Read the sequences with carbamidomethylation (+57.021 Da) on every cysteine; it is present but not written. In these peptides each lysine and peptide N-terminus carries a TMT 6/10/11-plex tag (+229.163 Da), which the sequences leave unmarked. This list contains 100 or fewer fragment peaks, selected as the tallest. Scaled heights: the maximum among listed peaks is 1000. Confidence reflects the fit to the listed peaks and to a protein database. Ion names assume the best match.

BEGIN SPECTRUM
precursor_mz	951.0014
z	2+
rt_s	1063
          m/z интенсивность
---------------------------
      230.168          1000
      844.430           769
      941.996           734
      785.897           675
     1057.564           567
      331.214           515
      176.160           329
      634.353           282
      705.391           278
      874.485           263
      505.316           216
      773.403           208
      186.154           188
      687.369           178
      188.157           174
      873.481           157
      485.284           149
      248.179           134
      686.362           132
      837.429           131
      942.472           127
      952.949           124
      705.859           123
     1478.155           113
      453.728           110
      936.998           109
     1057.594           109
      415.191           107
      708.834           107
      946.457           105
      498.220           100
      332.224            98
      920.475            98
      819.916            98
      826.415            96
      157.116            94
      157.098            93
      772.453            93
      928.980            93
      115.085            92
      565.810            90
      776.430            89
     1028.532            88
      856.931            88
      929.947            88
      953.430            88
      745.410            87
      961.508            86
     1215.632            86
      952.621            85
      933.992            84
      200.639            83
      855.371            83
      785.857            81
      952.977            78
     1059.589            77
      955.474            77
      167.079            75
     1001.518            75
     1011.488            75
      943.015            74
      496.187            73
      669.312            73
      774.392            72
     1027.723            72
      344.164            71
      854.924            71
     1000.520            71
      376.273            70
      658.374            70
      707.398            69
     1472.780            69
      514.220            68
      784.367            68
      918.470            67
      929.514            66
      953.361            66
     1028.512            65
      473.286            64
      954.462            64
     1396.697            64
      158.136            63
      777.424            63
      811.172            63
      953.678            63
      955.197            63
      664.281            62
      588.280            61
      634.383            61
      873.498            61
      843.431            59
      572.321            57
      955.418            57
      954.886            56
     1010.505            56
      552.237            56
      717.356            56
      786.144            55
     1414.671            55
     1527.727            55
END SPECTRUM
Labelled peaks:
mz,ion
230.168,cleaved tag
331.214,b(1)
376.273,y(1)
485.284,b(3)
498.220,PAAEE internal
505.316,y(2)
514.220,PGSNSA internal
572.321,b(4)
634.353,y(3)
686.362,b(5)
705.391,y(4)
773.403,b(6)
776.430,y(5)
785.897,y(14)++
826.415,b(7)-H2O
844.430,b(7)
873.481,y(6)
941.996,precursor-H2O++
942.472,precursor-NH3++
1000.520,a(9)
1001.518,a(9) isotope
1010.505,b(9)-H2O
1011.488,b(9)-NH3
1028.512,b(9)
1057.564,y(8)
1215.632,y(10)
1396.697,b(13)
Suggested sequence: TPGSNSAPSPAAEEK 0.99
Chemical formula: C75[13C]8H135N19[15N]2O29 | Calculated monoisotopic mass: 1899.9944 Da | Bond coverage: 12 of 14 | Neutral mass: 1899.988 Da | Order not fixed by the main ion series: P2-G3, P8-S9

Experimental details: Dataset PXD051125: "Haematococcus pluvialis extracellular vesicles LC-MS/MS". The sample: organism: Haematococcus pluvialis; material: extracellular vesicles from culture medium; treatment: high light (350 µmol/m2/s) and sodium acetate (45 mM) stress; extract: exosome protein extraction kit, tryptic peptides; method: TMT labelling, HPLC fractionation, LC-MS/MS. Enzymatic digestion was performed using trypsin.